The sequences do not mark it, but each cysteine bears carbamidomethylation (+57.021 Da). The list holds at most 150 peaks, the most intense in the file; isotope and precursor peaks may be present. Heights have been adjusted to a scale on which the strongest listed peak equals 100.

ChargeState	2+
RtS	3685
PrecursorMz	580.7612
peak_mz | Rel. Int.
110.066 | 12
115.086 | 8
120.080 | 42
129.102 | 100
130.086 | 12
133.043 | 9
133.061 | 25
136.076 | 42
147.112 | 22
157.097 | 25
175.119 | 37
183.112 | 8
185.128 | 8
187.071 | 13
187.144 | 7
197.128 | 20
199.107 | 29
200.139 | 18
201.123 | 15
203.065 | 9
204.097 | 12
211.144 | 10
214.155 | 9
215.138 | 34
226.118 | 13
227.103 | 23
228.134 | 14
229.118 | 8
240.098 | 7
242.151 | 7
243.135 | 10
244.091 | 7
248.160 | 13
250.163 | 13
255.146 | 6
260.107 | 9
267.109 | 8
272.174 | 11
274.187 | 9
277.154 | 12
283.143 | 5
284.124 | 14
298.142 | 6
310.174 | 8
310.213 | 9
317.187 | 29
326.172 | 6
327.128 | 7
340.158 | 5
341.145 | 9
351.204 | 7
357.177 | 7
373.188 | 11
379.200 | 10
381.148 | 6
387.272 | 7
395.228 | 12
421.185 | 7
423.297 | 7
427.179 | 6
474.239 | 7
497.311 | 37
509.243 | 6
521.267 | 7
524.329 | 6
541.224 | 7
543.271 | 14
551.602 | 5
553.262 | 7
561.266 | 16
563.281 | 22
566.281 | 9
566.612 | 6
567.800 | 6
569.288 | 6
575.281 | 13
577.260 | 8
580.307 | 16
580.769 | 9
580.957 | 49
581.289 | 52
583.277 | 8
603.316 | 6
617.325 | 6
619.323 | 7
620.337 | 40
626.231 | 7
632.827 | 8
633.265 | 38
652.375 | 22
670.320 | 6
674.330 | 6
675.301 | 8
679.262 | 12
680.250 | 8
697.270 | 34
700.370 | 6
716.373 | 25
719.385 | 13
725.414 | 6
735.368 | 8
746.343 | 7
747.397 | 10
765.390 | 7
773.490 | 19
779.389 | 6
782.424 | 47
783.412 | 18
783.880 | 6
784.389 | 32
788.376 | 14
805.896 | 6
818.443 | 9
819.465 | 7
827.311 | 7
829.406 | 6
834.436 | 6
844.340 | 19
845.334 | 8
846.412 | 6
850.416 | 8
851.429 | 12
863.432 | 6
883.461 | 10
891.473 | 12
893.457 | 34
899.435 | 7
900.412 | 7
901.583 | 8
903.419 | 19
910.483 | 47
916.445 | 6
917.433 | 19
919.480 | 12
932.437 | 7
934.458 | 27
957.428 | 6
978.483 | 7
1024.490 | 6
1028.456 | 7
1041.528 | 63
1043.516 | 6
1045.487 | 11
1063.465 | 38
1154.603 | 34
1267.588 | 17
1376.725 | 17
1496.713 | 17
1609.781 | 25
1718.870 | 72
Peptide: EHNMNAFLAN
Match probability: 65%
Measured neutral mass: 1159.508 Da
Fragment ions: 120.08 Imm-F | 133.06 y1 | 187.07 y2-17 | 204.10 y2 | 267.11 b2 | 317.19 y3 | 381.15 b3 | 626.23 b5 | 679.26 b6-18 | 680.25 b6-17 | 697.27 b6 | 827.31 b7-17 | 844.34 b7 | 957.43 b8 | 1028.46 b9

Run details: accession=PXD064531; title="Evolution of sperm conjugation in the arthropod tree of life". Recorded for this sample: organism: Cuerna striata; material: spermatostyles (pooled from several males); extract: SDS-PAGE gel slice, in-gel tryptic digest; fraction: gel slice 3. Digested with trypsin. The instrument was Orbitrap Fusion Lumos.